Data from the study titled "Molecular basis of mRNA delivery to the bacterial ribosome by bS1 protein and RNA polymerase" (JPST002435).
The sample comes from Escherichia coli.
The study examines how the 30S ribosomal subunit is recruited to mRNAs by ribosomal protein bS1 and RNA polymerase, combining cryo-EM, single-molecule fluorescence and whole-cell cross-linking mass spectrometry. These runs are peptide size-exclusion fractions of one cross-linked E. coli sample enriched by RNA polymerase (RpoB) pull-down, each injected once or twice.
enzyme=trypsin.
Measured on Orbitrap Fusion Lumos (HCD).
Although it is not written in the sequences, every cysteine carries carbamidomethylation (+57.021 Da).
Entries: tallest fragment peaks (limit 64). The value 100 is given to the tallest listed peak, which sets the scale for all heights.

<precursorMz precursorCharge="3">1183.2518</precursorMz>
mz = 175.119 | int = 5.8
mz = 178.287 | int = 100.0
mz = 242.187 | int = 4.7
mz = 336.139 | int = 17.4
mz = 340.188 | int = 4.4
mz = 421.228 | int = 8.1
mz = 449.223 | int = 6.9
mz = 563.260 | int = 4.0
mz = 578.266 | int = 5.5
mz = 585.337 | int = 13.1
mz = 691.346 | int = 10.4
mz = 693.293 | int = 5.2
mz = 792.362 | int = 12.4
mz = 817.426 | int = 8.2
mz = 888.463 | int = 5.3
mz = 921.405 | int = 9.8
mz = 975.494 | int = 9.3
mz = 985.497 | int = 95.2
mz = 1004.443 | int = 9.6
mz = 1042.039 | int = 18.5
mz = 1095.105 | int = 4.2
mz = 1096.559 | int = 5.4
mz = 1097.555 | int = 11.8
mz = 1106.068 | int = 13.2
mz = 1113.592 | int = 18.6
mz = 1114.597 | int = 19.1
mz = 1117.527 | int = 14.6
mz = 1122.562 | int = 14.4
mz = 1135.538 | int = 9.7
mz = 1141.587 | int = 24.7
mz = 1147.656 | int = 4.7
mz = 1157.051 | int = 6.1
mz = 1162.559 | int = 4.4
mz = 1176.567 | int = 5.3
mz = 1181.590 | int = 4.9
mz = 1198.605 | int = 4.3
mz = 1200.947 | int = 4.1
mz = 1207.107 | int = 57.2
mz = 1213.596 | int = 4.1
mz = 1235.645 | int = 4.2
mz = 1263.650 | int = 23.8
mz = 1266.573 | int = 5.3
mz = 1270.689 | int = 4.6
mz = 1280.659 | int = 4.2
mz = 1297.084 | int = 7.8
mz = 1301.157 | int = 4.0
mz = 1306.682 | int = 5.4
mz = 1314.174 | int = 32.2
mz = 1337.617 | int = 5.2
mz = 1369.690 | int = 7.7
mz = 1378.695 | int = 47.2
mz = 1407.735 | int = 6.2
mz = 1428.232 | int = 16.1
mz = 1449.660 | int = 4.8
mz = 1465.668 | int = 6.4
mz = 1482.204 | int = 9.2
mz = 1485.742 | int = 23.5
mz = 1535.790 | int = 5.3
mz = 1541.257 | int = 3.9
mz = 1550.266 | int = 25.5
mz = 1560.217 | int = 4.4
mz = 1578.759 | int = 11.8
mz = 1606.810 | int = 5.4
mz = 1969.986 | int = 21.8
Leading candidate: MGFIEDVETIMAQIPE(+14.02)GHQTALFSATMPEAIR
Confidence: probable
Modified residues: methylation on E16
Molecular formula: C156H247N39O49S3
Precursor error: +3.9 ppm
Matched intensity: 75%
Bonds covered: 22 of 31
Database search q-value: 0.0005
Organism: Escherichia coli
Measured neutral mass: 3546.734 Da
Fragment ions:
y18²⁺	985.497
y22²⁺	1207.107
y25²⁺	1378.695
y24²⁺	1314.174
y28²⁺	1550.266
y21²⁺	1141.587
y23²⁺	1263.650
y27²⁺	1485.742
y18	1969.986
y19²⁺	1042.039
b3	336.139
y26²⁺	1428.232
b10-H2O	1117.527
y10	1122.562
y20²⁺	1106.068
y5	585.337
b7	792.362
b14	1578.759
y20-NH3²⁺	1097.555
b8	921.405
b10	1135.538
b9-H2O	1004.443
y9	975.494
b27²⁺	1482.204
y7	817.426
a4	421.228
y25-H2O²⁺	1369.690
b4	449.223
b13	1465.668
y13	1407.735
b21²⁺	1157.051
y1	175.119
b5	578.266
y12	1306.682
y29²⁺	1606.810
b11	1266.573
y14	1535.790
y8	888.463
b12	1337.617
b6	693.293
y11	1235.645
b22²⁺	1213.596
internal PE(+14.02)GHQ	563.260
y28-H2O²⁺	1541.257